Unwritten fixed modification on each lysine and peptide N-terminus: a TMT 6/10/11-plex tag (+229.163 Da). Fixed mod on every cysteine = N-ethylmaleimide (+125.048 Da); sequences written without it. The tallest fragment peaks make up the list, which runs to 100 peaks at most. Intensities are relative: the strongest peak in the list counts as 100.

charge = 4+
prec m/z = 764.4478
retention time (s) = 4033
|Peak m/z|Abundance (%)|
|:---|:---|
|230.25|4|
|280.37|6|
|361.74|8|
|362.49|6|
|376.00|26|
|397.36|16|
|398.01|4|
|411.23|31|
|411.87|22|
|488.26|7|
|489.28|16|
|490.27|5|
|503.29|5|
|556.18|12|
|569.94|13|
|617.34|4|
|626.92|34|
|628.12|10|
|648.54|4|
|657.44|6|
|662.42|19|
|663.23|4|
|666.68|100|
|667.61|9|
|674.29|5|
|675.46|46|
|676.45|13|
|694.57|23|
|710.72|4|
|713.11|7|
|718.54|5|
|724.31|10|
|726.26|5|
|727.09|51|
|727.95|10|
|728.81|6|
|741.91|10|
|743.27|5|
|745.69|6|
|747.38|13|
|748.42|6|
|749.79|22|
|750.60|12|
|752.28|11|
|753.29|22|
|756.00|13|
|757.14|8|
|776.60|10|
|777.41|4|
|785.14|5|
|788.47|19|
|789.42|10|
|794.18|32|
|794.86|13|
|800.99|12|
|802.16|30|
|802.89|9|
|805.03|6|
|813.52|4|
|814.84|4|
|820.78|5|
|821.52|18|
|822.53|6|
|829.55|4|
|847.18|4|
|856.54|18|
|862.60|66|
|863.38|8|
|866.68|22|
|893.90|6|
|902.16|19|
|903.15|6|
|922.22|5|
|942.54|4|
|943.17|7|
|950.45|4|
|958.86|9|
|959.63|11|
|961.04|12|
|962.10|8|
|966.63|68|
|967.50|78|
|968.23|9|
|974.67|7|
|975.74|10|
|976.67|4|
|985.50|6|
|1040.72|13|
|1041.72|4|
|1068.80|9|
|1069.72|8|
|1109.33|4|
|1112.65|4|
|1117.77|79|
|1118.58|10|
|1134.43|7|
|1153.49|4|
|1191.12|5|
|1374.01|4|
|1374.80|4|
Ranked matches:
1. KYAPGYNAEVGDKWIWLK - 0.99
Modified residues: only the fixed ones; Elemental formula: C135[13C]16H228N28[15N]4O34; Monoisotopic mass: 3053.7514 Da; Precursor mass error: +3.5 ppm; Protein match: NADH dehydrogenase [ubiquinone] 1 alpha subcomplex subunit 10, mitochondrial (Ndufa10, Q99LC3); Protein's organism: Mus musculus; Measured neutral mass: 3053.762 Da; Order not shown by the fragments: K1-Y2, P4-G5, L17-K18
Identified fragments:
y2 489.28
y3 675.46
y4 788.47
y5 974.67
y6^2 666.68
y9^2 802.16
y10^2 866.68
y11^2 902.16
y13^2 1040.72
y15^2 1117.77
b2^2 376.00
b3 821.52
b3^2 411.23
b6^2 569.94
b7^2 626.92
b8^2 662.42
b9^2 727.09
b10^2 776.60
b11^2 805.03
b12^2 862.60
b15^3 794.18
y2+i 490.27
y3+i 676.45
y4+i 789.42
b3+i 822.53

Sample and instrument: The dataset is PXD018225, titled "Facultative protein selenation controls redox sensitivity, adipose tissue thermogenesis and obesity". organism=Mus musculus. The sample was digested using trypsin. The measurements used LTQ Orbitrap Velos as the mass spectrometer and CID for fragmentation. Fragment masses are of low resolution, good to about 0.5 m/z.